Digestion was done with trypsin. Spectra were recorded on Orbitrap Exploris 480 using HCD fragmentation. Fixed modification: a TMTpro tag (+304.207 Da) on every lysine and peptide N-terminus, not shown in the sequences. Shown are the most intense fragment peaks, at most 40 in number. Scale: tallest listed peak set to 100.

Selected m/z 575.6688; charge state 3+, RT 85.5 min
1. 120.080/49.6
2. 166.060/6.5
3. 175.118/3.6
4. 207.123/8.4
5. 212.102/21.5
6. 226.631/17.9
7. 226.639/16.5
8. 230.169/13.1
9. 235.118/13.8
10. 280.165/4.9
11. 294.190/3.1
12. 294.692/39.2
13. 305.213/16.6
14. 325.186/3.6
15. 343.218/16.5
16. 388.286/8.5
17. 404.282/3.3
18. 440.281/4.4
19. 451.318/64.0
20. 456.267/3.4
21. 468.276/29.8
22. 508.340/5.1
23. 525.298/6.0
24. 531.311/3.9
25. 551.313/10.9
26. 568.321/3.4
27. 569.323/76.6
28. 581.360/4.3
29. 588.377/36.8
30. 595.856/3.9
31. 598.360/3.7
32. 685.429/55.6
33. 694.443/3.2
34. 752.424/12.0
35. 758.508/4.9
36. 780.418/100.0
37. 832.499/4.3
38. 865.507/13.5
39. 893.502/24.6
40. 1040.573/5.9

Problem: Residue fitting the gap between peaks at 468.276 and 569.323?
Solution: The spacing of 101.047 matches threonine (T), whose residue mass is 101.048.

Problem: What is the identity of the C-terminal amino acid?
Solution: Residue: lysine (K).

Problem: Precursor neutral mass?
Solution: By the relation M = (m/z − 1.00728) × 3, M is 1723.985 Da.

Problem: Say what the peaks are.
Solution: 451.32 y(1) +K, 588.38 y(2) +H, 294.69 y(2)^2+, 685.43 y(3) +P, 343.22 y(3)^2+, 832.50 y(4) +F, 468.28 b(1) +Y, 569.32 b(2) +T, 780.42 b(4) +PN, 893.50 b(5) +I, 1040.57 b(6) +F, 551.31 b(2)-H2O, 440.28 a(1), 752.42 a(4), 865.51 a(5), 207.12 PH-CO internal, 212.10 PN internal, 235.12 PH internal, 325.19 PNI internal, 120.08 immonium F, 305.21 whole tag

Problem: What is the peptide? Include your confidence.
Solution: YTPNIFPHK
Certainty: 0.99

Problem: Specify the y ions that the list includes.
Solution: y1, y2, y3 and y4.

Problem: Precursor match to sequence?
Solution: From the calculated m/z, 575.6708, an error of -3.5 ppm follows.

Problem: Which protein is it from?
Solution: Inorganic pyrophosphatase 2, mitochondrial (Ppa2, Q91VM9), residues 123 to 131.

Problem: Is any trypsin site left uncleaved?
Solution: Count: 0.